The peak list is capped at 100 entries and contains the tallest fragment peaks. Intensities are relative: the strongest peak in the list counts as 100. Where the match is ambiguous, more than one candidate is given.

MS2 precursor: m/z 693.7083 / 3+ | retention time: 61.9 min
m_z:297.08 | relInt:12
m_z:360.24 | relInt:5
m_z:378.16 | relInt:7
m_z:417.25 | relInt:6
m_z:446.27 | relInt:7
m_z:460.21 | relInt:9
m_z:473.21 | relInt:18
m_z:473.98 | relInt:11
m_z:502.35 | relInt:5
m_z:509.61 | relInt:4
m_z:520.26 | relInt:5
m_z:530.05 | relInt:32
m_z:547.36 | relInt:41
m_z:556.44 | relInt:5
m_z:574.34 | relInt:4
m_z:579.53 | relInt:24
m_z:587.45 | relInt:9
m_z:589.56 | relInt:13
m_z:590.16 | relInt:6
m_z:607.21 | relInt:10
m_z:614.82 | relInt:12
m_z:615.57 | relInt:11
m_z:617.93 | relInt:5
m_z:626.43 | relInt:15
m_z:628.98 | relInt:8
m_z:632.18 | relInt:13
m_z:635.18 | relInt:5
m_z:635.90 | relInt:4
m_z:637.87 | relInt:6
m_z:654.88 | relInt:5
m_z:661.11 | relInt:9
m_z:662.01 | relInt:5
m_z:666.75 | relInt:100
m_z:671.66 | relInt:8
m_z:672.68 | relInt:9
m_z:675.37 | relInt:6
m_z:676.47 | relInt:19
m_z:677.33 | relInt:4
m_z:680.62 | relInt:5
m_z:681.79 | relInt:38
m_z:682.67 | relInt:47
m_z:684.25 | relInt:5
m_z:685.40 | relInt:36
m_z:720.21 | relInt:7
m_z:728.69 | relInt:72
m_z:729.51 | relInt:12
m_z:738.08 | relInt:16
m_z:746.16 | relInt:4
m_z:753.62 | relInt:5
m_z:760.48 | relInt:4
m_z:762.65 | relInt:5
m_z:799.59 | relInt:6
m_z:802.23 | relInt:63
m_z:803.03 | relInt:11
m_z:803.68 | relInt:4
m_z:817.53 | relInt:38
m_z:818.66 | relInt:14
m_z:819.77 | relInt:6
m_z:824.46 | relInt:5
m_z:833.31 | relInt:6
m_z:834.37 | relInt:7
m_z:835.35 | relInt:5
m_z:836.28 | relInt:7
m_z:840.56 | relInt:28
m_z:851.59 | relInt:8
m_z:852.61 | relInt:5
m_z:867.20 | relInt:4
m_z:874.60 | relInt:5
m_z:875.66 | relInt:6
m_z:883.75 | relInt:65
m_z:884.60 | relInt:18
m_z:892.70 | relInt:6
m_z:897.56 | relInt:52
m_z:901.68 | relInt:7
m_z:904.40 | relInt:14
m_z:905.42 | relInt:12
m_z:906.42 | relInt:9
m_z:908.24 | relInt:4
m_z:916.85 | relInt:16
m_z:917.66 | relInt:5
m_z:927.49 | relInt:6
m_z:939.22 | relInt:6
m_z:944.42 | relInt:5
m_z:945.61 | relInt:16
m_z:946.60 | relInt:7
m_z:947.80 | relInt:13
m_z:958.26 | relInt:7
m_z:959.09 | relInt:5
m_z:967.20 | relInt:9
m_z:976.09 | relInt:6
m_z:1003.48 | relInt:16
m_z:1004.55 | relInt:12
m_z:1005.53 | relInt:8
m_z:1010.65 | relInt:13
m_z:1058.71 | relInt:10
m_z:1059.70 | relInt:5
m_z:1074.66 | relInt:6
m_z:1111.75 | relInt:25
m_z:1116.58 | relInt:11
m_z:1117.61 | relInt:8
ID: QGQYM[Oxidation]NLAVLKDDLTLIK
Reliability: 99%
Alternatives: n/a
Mods: oxidation on M5 | Formula: C92H155N23O29S | Calculated mass: 2078.1082 Da | Error: -2.5 ppm | Order taken from the database: L14-K18
Interpreted peaks:
ion	m/z
y5	587.45
y7	817.53
y8	945.61
y9	1058.71
y9^2	530.05
y10^2	579.53
y11^2	614.82
y12^2	671.66
y13^2	728.69
y14^2	802.23
y15^2	883.75
y15^3	589.56
y16^2	947.80
y17^2	976.09
b3-NH3	297.08
b4-NH3	460.21
b5-NH3	607.21
b8-H2O	904.40
b9-H2O	1003.48
b10-H2O	1116.58
b11^2 or y16^3	632.18
b13-H2O^2 or b6	738.08
b17^2 or y17-H2O^2	967.20
y7 M+1	818.66
y8 M+1	946.60
b9-H2O M+1	1004.55
y9 M+1	1059.70
b10-H2O M+1	1117.61

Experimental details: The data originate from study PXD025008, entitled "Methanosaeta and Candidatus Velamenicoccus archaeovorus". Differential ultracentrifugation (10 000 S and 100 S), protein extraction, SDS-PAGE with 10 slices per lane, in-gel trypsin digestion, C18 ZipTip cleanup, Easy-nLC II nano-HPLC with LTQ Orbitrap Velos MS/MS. Sample details: run type: fraction series; organism: Methanosaeta and Candidatus Velamenicoccus archaeovorus (enrichment culture); material: cells; medium: methanogenic medium with limonene as carbon source; extract: 10 000 S pellet (10kS cells); fraction: gel slice 04. Proteolytic enzyme: trypsin. The instrument in this experiment was LTQ Orbitrap Velos; ions were fragmented by CID. The fragment scans are low resolution (about ±0.5 m/z).